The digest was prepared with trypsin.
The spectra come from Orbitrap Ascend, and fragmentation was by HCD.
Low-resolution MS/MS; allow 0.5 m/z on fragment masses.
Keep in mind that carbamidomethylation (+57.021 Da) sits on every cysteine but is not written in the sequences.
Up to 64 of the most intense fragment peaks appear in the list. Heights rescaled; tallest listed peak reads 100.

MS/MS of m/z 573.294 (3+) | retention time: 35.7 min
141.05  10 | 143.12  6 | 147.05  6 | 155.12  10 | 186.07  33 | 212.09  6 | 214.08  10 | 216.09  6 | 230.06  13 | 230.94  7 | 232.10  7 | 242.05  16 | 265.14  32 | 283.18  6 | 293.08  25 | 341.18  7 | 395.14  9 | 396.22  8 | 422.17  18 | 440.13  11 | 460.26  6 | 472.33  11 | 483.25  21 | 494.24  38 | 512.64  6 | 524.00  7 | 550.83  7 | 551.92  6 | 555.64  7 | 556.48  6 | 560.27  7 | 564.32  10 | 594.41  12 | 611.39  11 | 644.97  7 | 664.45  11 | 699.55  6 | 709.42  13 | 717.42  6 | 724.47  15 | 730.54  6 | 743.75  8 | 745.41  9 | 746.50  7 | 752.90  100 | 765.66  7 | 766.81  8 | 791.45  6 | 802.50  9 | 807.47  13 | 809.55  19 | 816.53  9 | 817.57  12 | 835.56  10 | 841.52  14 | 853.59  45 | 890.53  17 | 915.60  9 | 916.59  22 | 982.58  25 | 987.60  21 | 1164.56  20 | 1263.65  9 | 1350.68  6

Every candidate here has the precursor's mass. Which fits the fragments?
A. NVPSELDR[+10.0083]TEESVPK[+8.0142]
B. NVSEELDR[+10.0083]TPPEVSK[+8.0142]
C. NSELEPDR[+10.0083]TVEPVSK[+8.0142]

B; NVSEELDR[+10.0083]TPPEVSK[+8.0142]. How many b and y ions does each candidate match? 4 for A, 11 for B and 4 for C.

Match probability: 99%
Peak labels: [(155.12, "y1"), (242.05, "y2"), (341.18, "y3"), (664.45, "y6"), (765.66, "y7"), (524.00, "y9++"), (644.97, "y11++"), (709.42, "y12++"), (752.90, "y13++"), (802.50, "y14++"), (214.08, "b2"), (283.18, "b3-H2O"), (186.07, "a2")]